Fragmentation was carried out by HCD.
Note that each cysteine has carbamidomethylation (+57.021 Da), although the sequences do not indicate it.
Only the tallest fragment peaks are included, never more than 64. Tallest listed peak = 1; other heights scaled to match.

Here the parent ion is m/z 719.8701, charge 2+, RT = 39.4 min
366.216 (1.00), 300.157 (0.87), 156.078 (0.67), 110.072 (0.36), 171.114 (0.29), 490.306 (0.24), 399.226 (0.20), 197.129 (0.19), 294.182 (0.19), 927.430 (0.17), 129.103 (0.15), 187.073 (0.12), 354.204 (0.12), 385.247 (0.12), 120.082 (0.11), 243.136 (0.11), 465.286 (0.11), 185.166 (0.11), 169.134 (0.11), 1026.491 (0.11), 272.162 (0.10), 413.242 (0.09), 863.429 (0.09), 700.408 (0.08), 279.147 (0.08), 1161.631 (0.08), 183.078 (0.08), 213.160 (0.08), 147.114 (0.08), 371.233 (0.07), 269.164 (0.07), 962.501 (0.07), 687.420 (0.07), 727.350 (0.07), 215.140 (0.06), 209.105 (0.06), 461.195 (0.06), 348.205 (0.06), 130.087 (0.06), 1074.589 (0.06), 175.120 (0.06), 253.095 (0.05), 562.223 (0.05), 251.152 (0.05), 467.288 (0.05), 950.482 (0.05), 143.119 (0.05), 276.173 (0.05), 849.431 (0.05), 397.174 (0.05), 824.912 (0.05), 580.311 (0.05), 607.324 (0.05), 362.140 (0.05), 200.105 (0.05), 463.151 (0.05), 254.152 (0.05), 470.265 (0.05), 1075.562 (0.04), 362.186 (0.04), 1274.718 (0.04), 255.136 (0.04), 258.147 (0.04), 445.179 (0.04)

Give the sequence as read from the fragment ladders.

The 2+ precursor ion, m/z 719.8701, has neutral mass 1437.726 Da.

y series, read from the C-terminus, starting from water plus a proton (19.018):
y1 156.078: +137.060 = H
y2 269.164: +113.086 = L/I
y3 366.216: +97.052 = P
y4 465.286: +99.070 = V
y5 580.311: +115.025 = D
y6 727.350: +147.039 = M(+15.99)
y8 927.430: +200.080 = a gap that could be A + E
y9 1026.491: +99.061 = V
Final y -> MH+: 412.24 = a stretch of undetermined residues

Take a proton (1.007) as the start and read the b series from the N-terminus:
b2 171.114: +170.107 = a gap that could be A + V, or G + L/I
b3 300.157: +129.043 = E
b4 413.242: +113.085 = L/I

These singly charged ions give only part of the sequence: <170.107>ELV<200.080>M(+15.99)DVPLH. Read L as L or I.

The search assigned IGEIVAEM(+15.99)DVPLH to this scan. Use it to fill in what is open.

IG weighs 170.106, for the gap of 170.107.
AE weighs 200.080, for the gap of 200.080.
Calculated mass 1437.717 Da; observed 1437.726 Da.

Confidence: 0.99
Peaks accounted for: immonium H 110.072 | a2 143.119 | y1 156.078 | VP-CO internal 169.134 | b2 171.114 | IV-CO internal 185.166 | GE internal 187.073 | VP internal 197.129 | IV internal 213.160 | EI-CO internal 215.140 | EI internal 243.136 | y2-H2O 251.152 | y2 269.164 | a3 272.162 | b3 300.157 | y3-H2O 348.205 | M(+15.99)DV internal 362.140 | y3 366.216 | a4 385.247 | GEIV internal 399.226 | b4 413.242 | AEM(+15.99)D internal 463.151 | y4 465.286 | y5 580.311 | y6 727.350 | y8-CH4SO 863.429 | y8 927.430 | y9-CH4SO 962.501 | y9 1026.491